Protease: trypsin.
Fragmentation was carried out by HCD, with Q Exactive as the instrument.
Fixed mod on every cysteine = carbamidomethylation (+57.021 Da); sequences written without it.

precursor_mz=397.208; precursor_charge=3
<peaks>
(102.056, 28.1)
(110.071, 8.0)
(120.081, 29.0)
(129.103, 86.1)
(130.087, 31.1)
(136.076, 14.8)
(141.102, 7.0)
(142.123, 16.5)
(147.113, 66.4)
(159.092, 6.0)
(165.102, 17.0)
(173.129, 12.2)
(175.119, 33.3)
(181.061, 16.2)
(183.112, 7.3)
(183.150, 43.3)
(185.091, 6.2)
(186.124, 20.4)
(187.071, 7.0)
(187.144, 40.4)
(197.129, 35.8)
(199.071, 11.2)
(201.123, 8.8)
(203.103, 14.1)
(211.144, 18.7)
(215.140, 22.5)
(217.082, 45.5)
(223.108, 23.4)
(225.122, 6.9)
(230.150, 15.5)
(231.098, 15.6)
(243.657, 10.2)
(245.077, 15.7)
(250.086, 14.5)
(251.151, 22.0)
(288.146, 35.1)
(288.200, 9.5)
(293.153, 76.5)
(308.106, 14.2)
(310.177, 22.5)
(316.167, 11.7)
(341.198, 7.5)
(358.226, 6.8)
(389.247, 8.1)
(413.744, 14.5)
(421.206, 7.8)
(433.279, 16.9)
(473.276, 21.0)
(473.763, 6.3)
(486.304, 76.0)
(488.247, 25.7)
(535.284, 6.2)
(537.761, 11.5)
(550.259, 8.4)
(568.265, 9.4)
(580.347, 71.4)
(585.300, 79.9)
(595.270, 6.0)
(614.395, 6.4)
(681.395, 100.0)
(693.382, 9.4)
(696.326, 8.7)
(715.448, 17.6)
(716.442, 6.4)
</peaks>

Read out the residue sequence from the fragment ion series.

The 3+ precursor ion, m/z 397.208, has neutral mass 1188.602 Da.

The y series goes from the C-terminus, and its starting value is water plus a proton (19.018):
y1 175.119: +156.101 = R
y2 288.200: +113.081 = L/I
y3 389.247: +101.047 = T
y4 486.304: +97.057 = P
y5 614.395: +128.091 = K
y6 715.448: +101.053 = T
Gap from the last y ion to MH+: 474.16 = a gap (residues unknown)

Reading, N- to C-terminus: [gap 474.16]TKPTLR (unresolved stretches are given as masses). L stands for leucine or isoleucine, which have the same mass.

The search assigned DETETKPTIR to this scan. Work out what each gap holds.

DETE accounts for the 474.16 gap (calc. 474.160).
Calculated mass 1188.599 Da; observed 1188.602 Da.

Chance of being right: 99%
Identified fragments: 175.12 (y1+) | 288.20 (y2+) | 389.25 (y3+) | 486.30 (y4+) | 243.66 (y4++) | 614.40 (y5+) | 715.45 (y6+) | 358.23 (y6++) | 473.28 (y8++) | 245.08 (b2+) | 186.12 (y3-H2O++) | 413.74 (y7-H2O++) | 217.08 (a2+) | 102.06 (E immonium)